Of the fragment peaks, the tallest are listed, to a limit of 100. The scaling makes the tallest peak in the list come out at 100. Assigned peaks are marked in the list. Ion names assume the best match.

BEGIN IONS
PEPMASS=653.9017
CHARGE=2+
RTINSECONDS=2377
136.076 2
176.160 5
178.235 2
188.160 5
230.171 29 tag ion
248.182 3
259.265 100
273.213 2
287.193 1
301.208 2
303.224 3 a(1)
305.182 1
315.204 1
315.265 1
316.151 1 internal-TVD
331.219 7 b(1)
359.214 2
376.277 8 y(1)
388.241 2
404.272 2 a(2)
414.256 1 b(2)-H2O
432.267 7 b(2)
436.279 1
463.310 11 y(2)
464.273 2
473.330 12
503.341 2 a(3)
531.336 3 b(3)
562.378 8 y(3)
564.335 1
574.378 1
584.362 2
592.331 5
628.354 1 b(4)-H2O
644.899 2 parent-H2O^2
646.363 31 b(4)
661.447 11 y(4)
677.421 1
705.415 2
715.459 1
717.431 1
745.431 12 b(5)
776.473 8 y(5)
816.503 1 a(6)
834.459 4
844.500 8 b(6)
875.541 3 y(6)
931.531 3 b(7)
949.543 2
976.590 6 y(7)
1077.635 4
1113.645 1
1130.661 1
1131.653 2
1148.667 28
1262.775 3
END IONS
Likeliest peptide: [+229.1629]-TTVDVVSK[+229.1629] - almost certain, 99%
Chemical formula: C52[13C]8H105N11[15N]2O18 | Mass error: -1.6 ppm | Matched intensity: 45% | Source protein: Inosose isomerase (iolI, P42419) | Precursor neutral mass: 1305.789 Da | Order not fixed by the main ion series: none

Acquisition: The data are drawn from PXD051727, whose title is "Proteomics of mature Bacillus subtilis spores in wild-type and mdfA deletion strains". Sampled organism(s): Bacillus subtilis PY79. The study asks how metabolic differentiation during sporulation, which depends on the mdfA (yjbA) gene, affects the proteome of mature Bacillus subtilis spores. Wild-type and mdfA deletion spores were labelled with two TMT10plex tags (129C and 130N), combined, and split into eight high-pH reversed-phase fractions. Sample details: strain: PY79; material: mature spores; extract: high pH reversed-phase peptide fraction; fraction: 4. Proteolytic enzyme: trypsin. Source instrument: Orbitrap Fusion.